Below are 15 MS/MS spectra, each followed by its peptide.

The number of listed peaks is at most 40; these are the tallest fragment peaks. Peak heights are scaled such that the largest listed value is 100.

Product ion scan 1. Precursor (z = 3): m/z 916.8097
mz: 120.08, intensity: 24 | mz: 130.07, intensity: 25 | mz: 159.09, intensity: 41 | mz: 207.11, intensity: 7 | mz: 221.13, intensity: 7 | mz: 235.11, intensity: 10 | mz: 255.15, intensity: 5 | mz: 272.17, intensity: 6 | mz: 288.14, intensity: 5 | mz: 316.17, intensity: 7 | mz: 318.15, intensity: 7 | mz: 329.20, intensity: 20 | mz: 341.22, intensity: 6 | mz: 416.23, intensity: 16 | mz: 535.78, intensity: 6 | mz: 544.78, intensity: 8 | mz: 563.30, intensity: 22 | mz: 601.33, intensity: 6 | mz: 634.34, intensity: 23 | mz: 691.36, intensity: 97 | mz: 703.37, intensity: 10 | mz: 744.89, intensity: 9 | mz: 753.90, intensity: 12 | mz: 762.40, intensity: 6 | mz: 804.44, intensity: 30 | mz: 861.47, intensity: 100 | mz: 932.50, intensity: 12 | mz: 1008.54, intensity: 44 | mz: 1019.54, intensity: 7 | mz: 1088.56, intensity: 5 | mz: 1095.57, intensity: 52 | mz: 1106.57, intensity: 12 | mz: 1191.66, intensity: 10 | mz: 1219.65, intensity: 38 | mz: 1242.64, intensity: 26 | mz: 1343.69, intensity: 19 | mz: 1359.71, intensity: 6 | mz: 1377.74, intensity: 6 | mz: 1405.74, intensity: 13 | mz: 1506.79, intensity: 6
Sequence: FSVQGSRVASSLWTFSFGLGAFSGPR
Confidence: 99%
Elemental formula: C127H186N34O35
Protein: Amine oxidase [copper-containing] 3 (AOC3, Q16853)
Location: 323-348
Residues whose order the peaks leave open: F1-S2, V3-R7, F17-G18, P25-R26
Explained peaks: b8 (861.47) | y7 (691.36) | y11 (1095.57) | y10 (1008.54) | imm. W (159.09) | b12 (1219.65) | y8 (804.44) | y12 (1242.64) | imm. F (120.08) | y6 (634.34) | y5 (563.30) | y3 (329.20) | y13 (1343.69) | y4 (416.23) | b13 (1405.74) | b9 (932.50) | b11 (1106.57) | b14(2+) (753.90) | b13(2+) (703.37) | a12 (1191.66) | b2 (235.11) | b14-18(2+) (744.89) | b11-18(2+) (544.78) | b10 (1019.54) | b3-18 (316.17) | a2 (207.11) | b12-18(2+) (601.33) | b7 (762.40) | y2 (272.17) | a13 (1377.74) | b14 (1506.79) | b11-18 (1088.56) | int WT (288.14) | y2-17 (255.15)

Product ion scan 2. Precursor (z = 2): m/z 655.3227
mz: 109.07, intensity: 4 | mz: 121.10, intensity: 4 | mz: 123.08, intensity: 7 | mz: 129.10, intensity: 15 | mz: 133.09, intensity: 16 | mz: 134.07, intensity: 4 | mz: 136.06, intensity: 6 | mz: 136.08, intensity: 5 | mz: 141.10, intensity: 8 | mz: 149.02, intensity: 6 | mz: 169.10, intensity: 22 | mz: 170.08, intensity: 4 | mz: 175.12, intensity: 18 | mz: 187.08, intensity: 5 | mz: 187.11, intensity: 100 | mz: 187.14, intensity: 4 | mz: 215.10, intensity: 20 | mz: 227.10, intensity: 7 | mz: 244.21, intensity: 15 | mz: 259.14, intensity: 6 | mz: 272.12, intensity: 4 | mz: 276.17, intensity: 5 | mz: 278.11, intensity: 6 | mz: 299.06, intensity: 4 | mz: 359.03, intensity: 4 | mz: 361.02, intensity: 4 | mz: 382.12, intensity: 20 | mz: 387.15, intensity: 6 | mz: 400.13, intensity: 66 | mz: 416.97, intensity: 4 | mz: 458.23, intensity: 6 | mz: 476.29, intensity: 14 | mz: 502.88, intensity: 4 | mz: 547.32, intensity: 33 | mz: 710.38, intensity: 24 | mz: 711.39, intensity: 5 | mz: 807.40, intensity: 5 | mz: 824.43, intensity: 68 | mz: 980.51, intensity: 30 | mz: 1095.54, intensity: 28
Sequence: N(+0.98)VDGVNYASITR
Confidence: 99%
Elemental formula: C55H88N16O21
Protein: Cathepsin Z (CTSZ, Q9UBR2)
Location: 70-81
Residues whose order the peaks leave open: N1-V2, S9-I10
Explained peaks: a2 (187.11) | y7 (824.43) | y5 (547.32) | y9 (980.51) | y10 (1095.54) | y6 (710.38) | b2 (215.10) | y1 (175.12) | y4 (476.29) | y2-17 (259.14) | int NY (278.11) | b4 (387.15) | y7-17 (807.40) | imm. Y (136.08) | y2 (276.17) | int VDG (272.12)

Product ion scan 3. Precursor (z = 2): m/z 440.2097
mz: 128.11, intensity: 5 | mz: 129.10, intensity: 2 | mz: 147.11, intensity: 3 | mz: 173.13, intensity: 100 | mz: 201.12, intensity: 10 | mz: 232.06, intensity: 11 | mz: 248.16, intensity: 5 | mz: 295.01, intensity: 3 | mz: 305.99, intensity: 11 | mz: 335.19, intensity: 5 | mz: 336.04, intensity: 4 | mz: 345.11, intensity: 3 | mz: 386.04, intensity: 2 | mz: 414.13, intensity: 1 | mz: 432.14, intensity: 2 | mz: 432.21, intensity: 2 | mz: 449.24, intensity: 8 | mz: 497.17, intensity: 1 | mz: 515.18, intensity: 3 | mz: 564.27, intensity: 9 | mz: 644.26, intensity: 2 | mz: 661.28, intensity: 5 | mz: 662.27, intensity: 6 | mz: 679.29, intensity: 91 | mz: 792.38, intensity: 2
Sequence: SIDDNSTK
Confidence: 99%
Elemental formula: C34H58N10O17
Protein: Natural cytotoxicity triggering receptor 3 ligand 1 (NCR3LG1, Q68D85)
Location: 397-404
Residues whose order the peaks leave open: none
Explained peaks: a2 (173.13) | y6 (679.29) | b2 (201.12) | y5 (564.27) | y4 (449.24) | y6-17 (662.27) | y2 (248.16) | y6-18 (661.28) | y3 (335.19) | y1 (147.11) | int DDN (345.11) | y1-18 (129.10) | int DDNS (432.14) | y7 (792.38) | y4-17 (432.21)

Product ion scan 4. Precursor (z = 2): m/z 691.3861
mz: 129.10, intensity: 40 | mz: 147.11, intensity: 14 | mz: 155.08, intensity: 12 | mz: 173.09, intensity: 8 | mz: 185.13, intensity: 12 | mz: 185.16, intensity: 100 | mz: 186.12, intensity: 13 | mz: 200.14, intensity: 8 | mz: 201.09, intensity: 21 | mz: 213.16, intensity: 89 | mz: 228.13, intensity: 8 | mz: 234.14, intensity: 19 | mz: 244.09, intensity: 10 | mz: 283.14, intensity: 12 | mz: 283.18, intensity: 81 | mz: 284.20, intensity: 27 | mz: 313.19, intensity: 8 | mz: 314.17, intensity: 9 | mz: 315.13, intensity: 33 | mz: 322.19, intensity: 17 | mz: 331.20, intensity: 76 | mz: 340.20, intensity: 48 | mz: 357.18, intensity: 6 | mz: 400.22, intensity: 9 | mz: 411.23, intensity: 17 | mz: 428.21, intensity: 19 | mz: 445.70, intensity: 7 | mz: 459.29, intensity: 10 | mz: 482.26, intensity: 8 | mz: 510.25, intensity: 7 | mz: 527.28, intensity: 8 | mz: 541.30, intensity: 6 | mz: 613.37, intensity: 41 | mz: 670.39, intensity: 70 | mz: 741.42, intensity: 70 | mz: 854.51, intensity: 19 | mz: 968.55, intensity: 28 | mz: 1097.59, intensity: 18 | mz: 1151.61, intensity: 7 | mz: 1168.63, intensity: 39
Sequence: VLAENLAGPGKPSK as its M+1 isotope
Confidence: 90%
Elemental formula: C61H105N17O19
Protein: Titin (TTN, Q8WZ42)
Location: 14884-14897
Residues whose order the peaks leave open: V1-L2, P9-G10
Explained peaks: a2 (185.16) | b2 (213.16) | int PGK (283.18) | y3 (331.20) | y8 (741.42) | y7 (670.39) | int GPGK (340.20) | y6 (613.37) | y1-18 (129.10) | y12 (1168.63) | int AEN (315.13) | y10 (968.55) | b3 (284.20) | int AE (201.09) | int LAEN (428.21) | y9 (854.51) | y2 (234.14) | y11 (1097.59) | y1 (147.11) | int GK (186.12) | int GP (155.08) | int LA (185.13) | int AGPG (283.14) | int EN (244.09) | y4 (459.29) | y3-17 (314.17) | int AE-28 (173.09) | int NL (228.13) | y3-18 (313.19) | b5 (527.28) | int NL-28 (200.14) | b5-17 (510.25) | y12-17 (1151.61) | int ENL (357.18)

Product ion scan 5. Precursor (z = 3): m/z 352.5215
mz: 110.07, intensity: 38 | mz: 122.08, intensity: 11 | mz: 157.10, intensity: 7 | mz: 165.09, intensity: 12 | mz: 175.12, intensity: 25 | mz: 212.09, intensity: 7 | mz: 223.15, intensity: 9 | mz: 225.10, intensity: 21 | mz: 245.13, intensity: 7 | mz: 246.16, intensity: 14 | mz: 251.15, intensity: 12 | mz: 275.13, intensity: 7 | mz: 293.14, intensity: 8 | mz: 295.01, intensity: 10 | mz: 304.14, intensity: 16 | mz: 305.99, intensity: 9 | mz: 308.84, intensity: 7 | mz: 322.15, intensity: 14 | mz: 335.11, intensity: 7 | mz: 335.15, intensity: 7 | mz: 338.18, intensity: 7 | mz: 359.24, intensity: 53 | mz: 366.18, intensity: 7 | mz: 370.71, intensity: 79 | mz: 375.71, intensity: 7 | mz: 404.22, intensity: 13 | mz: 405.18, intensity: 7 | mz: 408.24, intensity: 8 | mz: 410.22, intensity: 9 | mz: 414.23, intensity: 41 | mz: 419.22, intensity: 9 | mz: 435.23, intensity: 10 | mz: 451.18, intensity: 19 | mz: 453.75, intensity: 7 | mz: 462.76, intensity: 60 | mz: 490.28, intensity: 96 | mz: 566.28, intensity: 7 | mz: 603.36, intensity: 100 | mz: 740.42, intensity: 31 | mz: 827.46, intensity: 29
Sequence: MPSHLMLAR
Confidence: 99%
Elemental formula: C45H78N14O11S2
Protein: Uncharacterized protein C3orf20 (C3orf20, Q8ND61)
Location: 318-326
Residues whose order the peaks leave open: none
Explained peaks: y5 (603.36) | y4 (490.28) | y6(2+) (370.71) | y8(2+) (462.76) | y3 (359.24) | y7(2+) (414.23) | imm. H (110.07) | y6 (740.42) | y7 (827.46) | y1 (175.12) | int SH (225.10) | int PSH-18 (304.14) | int PSH (322.15) | y2 (246.16) | int HL (251.15) | int PSHL (435.23) | int HL-28 (223.15) | int SHL (338.18) | y8-18(2+) (453.75) | int LM (245.13) | y8(3+) (308.84) | b5 (566.28)

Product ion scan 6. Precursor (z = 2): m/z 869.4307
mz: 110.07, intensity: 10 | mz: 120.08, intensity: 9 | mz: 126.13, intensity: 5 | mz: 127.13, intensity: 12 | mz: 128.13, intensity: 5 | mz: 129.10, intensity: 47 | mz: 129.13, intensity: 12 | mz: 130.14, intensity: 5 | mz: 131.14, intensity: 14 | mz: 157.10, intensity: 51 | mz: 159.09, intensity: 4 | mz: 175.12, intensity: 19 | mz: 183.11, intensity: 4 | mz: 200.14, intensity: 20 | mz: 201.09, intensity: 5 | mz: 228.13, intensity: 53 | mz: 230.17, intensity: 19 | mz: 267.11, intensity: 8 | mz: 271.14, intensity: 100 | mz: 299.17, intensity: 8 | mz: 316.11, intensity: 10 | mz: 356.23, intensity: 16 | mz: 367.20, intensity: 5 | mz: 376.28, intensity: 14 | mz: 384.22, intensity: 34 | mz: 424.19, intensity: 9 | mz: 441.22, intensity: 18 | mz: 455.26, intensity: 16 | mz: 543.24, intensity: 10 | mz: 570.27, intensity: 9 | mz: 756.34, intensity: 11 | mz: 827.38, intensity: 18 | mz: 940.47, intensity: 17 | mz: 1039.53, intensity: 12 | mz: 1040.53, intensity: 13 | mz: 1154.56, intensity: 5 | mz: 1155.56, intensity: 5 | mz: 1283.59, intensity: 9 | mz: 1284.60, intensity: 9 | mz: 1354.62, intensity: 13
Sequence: (+43.01)-INLAEDVLAWEHER
Confidence: 99%
Elemental formula: C76H116N22O25
Protein: BOS complex subunit NCLN (NCLN, Q969V3)
Location: 361-374
Residues whose order the peaks leave open: H12-E13
Explained peaks: b2 (271.14) | int NL (228.13) | b1 (157.10) | a1 (129.10) | b3 (384.22) | int NL-28 (200.14) | y1 (175.12) | y6 (827.38) | y3 (441.22) | y7 (940.47) | b4 (455.26) | a3 (356.23) | y8 iso1 (1040.53) | y11 (1354.62) | y8 (1039.53) | y5 (756.34) | int AED (316.11) | imm. H (110.07) | y4 (570.27) | y3-17 (424.19) | y10 iso1 (1284.60) | y10 (1283.59) | int EH (267.11) | int NLA (299.17) | y9 iso1 (1155.56) | y9 (1154.56) | b3-17 (367.20) | int AE (201.09) | imm. W (159.09)

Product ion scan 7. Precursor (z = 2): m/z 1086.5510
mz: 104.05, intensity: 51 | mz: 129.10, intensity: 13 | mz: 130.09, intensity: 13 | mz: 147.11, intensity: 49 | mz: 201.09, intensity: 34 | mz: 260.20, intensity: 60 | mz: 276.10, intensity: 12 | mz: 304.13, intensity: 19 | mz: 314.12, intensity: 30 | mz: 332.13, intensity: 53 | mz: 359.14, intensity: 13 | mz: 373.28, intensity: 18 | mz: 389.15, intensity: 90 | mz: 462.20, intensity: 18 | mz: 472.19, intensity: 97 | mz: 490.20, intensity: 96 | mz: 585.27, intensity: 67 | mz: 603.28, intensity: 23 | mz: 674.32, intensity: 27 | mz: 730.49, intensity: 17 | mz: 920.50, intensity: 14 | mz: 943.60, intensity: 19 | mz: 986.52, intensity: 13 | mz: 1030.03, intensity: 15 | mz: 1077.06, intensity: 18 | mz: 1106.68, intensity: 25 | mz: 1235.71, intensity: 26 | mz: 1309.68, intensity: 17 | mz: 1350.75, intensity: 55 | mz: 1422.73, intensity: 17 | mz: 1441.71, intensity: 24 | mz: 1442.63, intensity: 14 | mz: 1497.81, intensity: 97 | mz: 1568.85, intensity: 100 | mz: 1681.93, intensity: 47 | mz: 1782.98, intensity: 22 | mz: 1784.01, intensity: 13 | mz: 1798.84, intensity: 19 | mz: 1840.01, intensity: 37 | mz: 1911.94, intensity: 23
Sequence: (+43.01)-ASMGTLAFDEYGRPFLIIK
Confidence: 90%
Elemental formula: C100H154N24O28S
Protein: T-complex protein 1 subunit epsilon (CCT5, P48643)
Location: 2-20
Residues whose order the peaks leave open: A1-M3, Y11-R13, P14-L16
Explained peaks: y13 (1568.85) | y12 (1497.81) | y2 (260.20) | y11 (1350.75) | imm. M (104.05) | y1 (147.11) | y14 (1681.93) | y16 (1840.01) | y10 (1235.71) | y9 (1106.68) | y15 (1782.98) | y3 (373.28) | y6 (730.49) | b13 (1442.63) | y16(2+) (920.50) | y1-17 (130.09) | y1-18 (129.10) | int SMG (276.10)

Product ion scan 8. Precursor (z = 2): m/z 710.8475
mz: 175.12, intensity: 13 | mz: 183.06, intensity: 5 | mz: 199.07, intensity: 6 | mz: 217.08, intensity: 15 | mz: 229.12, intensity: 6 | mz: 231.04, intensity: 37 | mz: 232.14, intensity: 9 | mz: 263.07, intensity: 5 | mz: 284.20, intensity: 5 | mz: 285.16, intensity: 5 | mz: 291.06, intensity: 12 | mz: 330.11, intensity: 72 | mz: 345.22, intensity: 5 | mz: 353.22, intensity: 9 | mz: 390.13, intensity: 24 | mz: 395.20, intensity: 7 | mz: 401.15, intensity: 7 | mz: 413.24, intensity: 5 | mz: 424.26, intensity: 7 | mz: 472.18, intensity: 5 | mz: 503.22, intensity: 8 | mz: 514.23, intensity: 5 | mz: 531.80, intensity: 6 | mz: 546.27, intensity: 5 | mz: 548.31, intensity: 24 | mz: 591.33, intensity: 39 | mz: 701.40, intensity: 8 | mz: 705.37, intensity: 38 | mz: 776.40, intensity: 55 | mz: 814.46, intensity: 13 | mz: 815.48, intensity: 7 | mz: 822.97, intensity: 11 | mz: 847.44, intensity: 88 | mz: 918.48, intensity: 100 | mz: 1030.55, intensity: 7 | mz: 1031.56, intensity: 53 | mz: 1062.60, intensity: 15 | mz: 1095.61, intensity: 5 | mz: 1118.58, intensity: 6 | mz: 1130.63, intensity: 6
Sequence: (+43.01)-C(+57.02)SVLAAANPVYGR
Confidence: 90%
Elemental formula: C60H97N19O19S
Protein: DNA replication licensing factor MCM3 (MCM3, P25205)
Location: 446-458
Residues whose order the peaks leave open: C1-S2, P9-V10
Explained peaks: y9 (918.48) | y8 (847.44) | y7 (776.40) | y10 (1031.56) | y5 (591.33) | y6 (705.37) | y1 (175.12) | y2 (232.14) | y3 (395.20) | y11 (1130.63) | int VLA (284.20)

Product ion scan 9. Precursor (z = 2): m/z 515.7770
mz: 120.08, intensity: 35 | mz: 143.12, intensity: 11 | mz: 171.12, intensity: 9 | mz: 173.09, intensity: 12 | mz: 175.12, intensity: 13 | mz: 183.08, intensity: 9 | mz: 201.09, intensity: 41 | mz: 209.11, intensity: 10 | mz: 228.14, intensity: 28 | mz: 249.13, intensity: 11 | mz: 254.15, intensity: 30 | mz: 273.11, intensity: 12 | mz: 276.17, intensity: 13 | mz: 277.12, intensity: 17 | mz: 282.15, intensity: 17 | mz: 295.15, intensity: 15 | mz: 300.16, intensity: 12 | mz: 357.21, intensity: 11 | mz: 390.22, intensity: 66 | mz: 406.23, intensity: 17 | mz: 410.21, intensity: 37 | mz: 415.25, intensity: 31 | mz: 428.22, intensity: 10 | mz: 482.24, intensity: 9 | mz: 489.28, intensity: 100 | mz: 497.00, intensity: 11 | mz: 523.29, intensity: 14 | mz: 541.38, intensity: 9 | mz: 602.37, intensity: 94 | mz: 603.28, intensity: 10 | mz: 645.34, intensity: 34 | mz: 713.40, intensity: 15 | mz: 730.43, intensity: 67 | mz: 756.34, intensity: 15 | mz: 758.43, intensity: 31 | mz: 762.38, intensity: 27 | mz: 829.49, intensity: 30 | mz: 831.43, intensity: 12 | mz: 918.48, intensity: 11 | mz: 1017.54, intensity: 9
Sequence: EAVQLVNTR as its M+1 isotope
Confidence: 90%
Elemental formula: C43H76N14O15
Protein: Delta-1-pyrroline-5-carboxylate synthase (ALDH18A1, P54886)
Location: 531-539
Residues whose order the peaks leave open: E1-A2
Explained peaks: y4 (489.28) | y5 (602.37) | y6 (730.43) | y3 (390.22) | b2 (201.09) | b4-18 (410.21) | y7(2+) (415.25) | int VQ (228.14) | b3-18 (282.15) | y6-17 (713.40) | b5-18 (523.29) | y2 (276.17) | y1 (175.12) | b3 (300.16) | a2 (173.09) | int AV-28 (143.12) | b4 (428.22) | int AV (171.12) | b2-18 (183.08)

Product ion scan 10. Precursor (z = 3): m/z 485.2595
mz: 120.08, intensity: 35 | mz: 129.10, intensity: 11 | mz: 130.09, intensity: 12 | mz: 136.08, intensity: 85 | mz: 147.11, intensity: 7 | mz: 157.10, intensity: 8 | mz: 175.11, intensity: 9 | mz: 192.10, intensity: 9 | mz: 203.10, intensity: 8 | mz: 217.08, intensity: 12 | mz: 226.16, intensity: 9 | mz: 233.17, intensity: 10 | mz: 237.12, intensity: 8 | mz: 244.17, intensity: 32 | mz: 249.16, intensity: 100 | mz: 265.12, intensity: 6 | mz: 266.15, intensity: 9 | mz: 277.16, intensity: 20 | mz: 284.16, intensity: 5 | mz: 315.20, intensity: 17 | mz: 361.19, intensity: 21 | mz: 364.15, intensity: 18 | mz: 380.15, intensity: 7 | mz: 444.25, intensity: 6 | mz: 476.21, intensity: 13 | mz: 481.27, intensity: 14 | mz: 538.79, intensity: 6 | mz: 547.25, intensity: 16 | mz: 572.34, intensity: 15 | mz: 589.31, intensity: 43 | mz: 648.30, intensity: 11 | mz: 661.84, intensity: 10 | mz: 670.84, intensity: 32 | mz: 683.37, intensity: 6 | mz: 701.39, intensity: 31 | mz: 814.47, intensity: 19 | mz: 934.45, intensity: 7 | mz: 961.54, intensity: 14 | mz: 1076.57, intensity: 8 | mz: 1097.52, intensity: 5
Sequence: IYTDFIEKEAPK
Confidence: 99%
Elemental formula: C68H104N14O21
Protein: Regulator of G-protein signaling 2 (RGS2, P41220)
Location: 135-146
Residues whose order the peaks leave open: none
Explained peaks: a2 (249.16) | imm. Y (136.08) | y10(2+) (589.31) | imm. F (120.08) | y2 (244.17) | y11(2+) (670.84) | y6 (701.39) | b2 (277.16) | y7 (814.47) | int TDF (364.15) | y3 (315.20) | y5 (572.34) | y8(2+) (481.27) | y8 (961.54) | y1-17 (130.09) | int TD (217.08) | y1-18 (129.10) | y11-18(2+) (661.84) | y2-18 (226.16) | int YT-28 (237.12) | y9 (1076.57) | y1 (147.11) | int YTD (380.15) | y4 (444.25) | int YT (265.12) | y6-18 (683.37) | y9(2+) (538.79)

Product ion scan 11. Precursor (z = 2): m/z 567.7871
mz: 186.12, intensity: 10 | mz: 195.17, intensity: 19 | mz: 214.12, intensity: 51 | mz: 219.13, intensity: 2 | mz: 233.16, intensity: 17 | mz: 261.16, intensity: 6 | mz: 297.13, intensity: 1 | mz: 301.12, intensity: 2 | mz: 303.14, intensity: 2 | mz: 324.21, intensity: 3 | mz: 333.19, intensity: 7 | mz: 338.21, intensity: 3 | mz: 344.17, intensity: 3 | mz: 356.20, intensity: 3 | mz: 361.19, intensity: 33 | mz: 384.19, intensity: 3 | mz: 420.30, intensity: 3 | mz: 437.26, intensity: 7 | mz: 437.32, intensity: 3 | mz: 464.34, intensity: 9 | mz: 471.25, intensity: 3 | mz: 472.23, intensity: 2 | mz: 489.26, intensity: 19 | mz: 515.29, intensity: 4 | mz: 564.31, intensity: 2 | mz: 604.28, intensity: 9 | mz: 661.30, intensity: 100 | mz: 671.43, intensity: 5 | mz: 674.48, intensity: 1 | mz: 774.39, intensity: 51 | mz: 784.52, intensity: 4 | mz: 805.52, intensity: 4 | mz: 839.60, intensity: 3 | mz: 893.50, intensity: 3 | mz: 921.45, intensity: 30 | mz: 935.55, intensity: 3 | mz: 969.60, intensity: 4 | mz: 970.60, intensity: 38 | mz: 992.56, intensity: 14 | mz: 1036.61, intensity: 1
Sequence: (+43.01)-GIFLGDQWR
Confidence: 99%
Elemental formula: C52H75N15O14
Protein: Pumilio homolog 1 (PUM1, Q14671)
Location: 165-173
Residues whose order the peaks leave open: G1-I2, Q7-R9
Explained peaks: y5 (661.30) | b2 (214.12) | b3 (361.19) | y7 (921.45) | y3 (489.26) | int IF-28 (233.16) | a2 (186.12) | y4 (604.28) | a3 (333.19) | int IF (261.16) | y2-17 (344.17) | y3-17 (472.23)

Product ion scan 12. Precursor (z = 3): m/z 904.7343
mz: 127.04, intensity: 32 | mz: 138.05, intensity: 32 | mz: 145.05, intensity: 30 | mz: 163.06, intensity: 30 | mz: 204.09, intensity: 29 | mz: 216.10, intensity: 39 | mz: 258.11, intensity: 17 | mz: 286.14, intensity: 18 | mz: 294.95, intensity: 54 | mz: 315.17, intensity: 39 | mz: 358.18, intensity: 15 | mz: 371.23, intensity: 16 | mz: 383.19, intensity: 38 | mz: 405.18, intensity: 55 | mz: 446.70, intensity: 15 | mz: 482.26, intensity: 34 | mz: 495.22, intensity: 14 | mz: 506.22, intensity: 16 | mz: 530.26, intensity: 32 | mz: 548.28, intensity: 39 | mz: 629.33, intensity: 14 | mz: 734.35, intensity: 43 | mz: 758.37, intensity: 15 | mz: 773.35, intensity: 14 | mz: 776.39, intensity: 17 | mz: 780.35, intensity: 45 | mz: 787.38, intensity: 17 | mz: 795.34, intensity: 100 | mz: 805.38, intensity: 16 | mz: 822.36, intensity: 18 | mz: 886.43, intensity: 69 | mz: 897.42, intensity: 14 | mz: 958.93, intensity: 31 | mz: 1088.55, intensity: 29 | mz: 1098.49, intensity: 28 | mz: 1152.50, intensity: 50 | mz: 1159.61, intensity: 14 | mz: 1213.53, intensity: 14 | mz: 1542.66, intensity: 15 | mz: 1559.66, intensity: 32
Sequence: AGGSHQEQPPYPSYNSNYWNSTAR as its M+1 isotope
Confidence: 90%
Elemental formula: C118H163N35O40
Protein: BAG family molecular chaperone regulator 4 (BAG4, O95429)
Location: 85-108
Residues whose order the peaks leave open: A1-Q8, P12-N15, S16-N17, N20-R24
Explained peaks: b8 (795.34) | b11 (1152.50) | y13(2+) (780.35) | y6 (734.35) | y5 (548.28) | y5-18 (530.26) | y16(2+) (958.93) | y9 (1098.49) | y13-17 (1542.66) | int PPY (358.18) | b9(2+) (446.70) | y7 (897.42) | b10(2+) (495.22)

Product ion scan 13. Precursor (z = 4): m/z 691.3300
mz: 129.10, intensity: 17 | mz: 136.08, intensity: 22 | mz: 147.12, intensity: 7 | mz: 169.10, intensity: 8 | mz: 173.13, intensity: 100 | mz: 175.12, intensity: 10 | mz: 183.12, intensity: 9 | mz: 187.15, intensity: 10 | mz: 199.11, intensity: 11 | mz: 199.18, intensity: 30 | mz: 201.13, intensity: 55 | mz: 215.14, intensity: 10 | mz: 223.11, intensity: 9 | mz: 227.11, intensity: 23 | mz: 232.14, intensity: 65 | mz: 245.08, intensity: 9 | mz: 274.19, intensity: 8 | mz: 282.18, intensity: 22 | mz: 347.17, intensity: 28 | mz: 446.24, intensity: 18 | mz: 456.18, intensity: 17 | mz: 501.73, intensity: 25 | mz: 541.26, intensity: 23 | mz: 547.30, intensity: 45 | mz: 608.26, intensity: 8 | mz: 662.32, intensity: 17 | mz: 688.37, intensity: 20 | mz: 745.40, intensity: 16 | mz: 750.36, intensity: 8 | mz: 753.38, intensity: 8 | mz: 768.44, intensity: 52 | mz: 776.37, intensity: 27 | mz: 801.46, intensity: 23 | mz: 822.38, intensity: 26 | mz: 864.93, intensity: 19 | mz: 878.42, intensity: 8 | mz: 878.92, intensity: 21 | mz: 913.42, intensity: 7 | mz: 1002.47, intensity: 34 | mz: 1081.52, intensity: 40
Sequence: (+43.01)-LLDSLEPPGEPGPSTNIPENDTVDGR
Confidence: 90%
Elemental formula: C116H184N32O46
Protein: Protein TFG (TFG, Q92734)
Location: 119-144
Residues whose order the peaks leave open: L1-I17, P18-E19
Explained peaks: y2 (232.14) | y5 (547.30) | y9 (1002.47) | y3 (347.17) | y7 (776.37) | y9(2+) (501.73) | y4 (446.24) | y6 (662.32) | a1 (129.10) | int PEND (456.18) | y1 (175.12)

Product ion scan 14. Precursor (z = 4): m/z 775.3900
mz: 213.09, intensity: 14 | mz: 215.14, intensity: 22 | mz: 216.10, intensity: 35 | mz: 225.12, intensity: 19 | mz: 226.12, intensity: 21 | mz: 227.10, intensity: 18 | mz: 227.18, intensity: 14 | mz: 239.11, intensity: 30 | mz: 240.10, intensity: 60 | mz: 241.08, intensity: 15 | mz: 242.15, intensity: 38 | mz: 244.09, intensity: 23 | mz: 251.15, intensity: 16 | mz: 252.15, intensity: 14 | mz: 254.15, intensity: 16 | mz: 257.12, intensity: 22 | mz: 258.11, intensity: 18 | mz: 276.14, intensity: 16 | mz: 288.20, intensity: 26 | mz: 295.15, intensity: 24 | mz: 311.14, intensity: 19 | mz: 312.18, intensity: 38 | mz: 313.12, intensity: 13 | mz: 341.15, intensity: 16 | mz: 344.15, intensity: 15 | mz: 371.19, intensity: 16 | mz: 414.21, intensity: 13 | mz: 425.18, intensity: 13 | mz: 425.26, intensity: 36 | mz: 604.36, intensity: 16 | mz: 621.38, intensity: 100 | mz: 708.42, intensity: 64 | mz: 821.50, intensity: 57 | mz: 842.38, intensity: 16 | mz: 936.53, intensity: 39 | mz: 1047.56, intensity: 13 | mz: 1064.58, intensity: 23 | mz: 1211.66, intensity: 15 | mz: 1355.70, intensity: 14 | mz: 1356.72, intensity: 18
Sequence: LQETSNWLLSQQQADGSFQDLSPVIHR as its M+1 isotope
Confidence: 85%
Elemental formula: C135H209N39O45
Protein: Complement C4-B (C4B, P0C0L5)
Location: 1100-1126
Residues whose order the peaks leave open: L1-Q2, T4-D15, G16-S17, P23-V24, H26-R27
Explained peaks: y5 (621.38) | y6 (708.42) | int QE-18 (240.10) | y7 (821.50) | y8 (936.53) | b2 (242.15) | y2 (312.18) | y3 (425.26) | int SQ (216.10) | y2-17 (295.15) | y9 (1064.58) | int QD (244.09) | int QQ (257.12) | b2-17 (225.12) | int QE (258.11) | y5-17 (604.36) | b3 (371.19) | int FQ (276.14) | int IH (251.15) | int SQQ (344.15) | y10 (1211.66) | y12 (1355.70) | int LL (227.18) | int NWL (414.21) | y9-17 (1047.56)

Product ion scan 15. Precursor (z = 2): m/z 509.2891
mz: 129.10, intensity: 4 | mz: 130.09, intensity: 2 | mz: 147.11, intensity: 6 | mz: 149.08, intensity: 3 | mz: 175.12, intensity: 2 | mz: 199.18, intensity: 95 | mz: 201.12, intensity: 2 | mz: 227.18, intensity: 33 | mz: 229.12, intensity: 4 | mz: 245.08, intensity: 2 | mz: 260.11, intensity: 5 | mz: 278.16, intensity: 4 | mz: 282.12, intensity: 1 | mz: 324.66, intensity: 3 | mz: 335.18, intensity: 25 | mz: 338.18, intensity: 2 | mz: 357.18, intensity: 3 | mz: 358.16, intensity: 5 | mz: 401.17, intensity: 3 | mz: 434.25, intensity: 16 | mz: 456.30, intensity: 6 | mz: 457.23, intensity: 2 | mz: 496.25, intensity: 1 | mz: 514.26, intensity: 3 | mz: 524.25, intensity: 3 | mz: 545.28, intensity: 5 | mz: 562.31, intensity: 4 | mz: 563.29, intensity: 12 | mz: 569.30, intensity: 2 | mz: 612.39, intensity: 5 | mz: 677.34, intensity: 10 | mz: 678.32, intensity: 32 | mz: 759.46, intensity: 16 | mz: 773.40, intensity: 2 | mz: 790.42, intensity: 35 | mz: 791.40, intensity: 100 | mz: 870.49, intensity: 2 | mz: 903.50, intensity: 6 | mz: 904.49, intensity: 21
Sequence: LLLDQ(+0.98)VGMK
Confidence: 99%
Elemental formula: C45H80N10O14S
Protein: Natural cytotoxicity triggering receptor 3 ligand 1 (NCR3LG1, Q68D85)
Location: 147-155
Residues whose order the peaks leave open: none
Explained peaks: y7 (791.40) | a2 (199.18) | b2 (227.18) | y6 (678.32) | y3 (335.18) | y8 (904.49) | y4 (434.25) | y5 (563.29) | y1 (147.11) | int LDQ(+0.98) (358.16) | int LD (229.12) | y2 (278.16) | y1-18 (129.10) | int DQ(+0.98)VG (401.17) | int LD-28 (201.12) | y1-17 (130.09) | y7-18 (773.40) | int DQ(+0.98) (245.08) | int LDQ(+0.98)V (457.23)

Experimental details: The sample was prepared from Homo sapiens. The proteins were cleaved with trypsin. For these spectra the fragmentation method was HCD.